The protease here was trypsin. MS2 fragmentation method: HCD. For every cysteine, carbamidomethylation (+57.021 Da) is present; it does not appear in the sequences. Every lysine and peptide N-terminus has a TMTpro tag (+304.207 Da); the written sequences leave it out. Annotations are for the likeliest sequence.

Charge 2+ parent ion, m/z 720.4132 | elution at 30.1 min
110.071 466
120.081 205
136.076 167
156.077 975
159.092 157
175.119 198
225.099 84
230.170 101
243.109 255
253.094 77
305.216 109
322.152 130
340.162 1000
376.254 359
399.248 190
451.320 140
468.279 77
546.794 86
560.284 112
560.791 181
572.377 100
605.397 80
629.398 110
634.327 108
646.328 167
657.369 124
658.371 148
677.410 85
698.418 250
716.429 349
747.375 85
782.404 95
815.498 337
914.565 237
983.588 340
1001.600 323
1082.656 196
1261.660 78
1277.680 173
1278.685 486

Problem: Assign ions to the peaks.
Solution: 156.077 (y1 +H) | 243.109 (y2 +S) | 340.162 (y3 +P) | 376.254 (b1 +A) | 572.377 (b3 +PV) | 629.398 (b4 +G) | 716.429 (b5 +S) | 815.498 (b6 +V) | 914.565 (b7 +V) | 1001.600 (b8 +S) | 225.099 (y2-H2O) | 322.152 (y3-H2O) | 698.418 (b5-H2O) | 983.588 (b8-H2O) | 1082.656 (b9-H2O) | 110.071 (imm(H)) | 305.216 (intact tag)

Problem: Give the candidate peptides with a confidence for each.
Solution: APVGSVVSVPSH, confident, 99%

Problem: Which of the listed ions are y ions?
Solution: y1, y2 and y3.

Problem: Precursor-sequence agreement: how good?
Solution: Calculated m/z 720.4125 implies an error of +1.0 ppm.

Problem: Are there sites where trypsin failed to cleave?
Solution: It has none.